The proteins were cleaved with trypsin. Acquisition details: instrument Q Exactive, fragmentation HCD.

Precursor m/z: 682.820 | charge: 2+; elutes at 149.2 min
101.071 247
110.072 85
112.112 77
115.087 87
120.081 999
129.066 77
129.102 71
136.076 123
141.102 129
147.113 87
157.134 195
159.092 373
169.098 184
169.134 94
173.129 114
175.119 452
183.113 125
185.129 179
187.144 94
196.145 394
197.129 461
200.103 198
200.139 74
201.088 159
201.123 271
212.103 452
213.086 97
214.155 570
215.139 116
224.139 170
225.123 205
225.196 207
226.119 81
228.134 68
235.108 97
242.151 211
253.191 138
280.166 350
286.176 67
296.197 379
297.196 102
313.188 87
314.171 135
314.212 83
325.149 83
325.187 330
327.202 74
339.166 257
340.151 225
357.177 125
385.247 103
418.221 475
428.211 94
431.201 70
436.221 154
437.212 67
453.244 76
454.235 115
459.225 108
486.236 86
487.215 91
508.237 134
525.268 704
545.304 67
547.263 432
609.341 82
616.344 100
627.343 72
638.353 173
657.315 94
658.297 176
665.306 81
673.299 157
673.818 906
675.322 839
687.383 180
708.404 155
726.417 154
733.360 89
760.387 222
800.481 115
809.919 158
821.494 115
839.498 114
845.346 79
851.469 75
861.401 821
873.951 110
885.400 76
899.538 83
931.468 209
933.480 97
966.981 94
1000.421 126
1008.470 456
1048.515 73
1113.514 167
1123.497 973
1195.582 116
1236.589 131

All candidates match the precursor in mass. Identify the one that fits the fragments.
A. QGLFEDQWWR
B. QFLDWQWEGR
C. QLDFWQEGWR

Answer: C, QLDFWQEGWR. The number of matched b and y ions is 2 for A, 6 for B and 11 for C.

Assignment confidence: 0.99
Peak identities:
- y1, 175.119
- y3, 418.221
- y4, 547.263
- y5, 675.322
- y6, 861.401
- y6++, 431.201
- y7, 1008.470
- y8, 1123.497
- y9, 1236.589
- b2, 242.151
- b3, 357.177
- y5-H2O, 657.315
- y5-NH3, 658.297
- b2-H2O, 224.139
- b2-NH3, 225.123
- b3-H2O, 339.166
- b3-NH3, 340.151
- b4-H2O, 486.236
- b4-NH3, 487.215
- b5-NH3, 673.299
- a1, 101.071
- a2, 214.155
- prec-H2O++, 673.818
- Imm-F, 120.081
- Imm-W, 159.092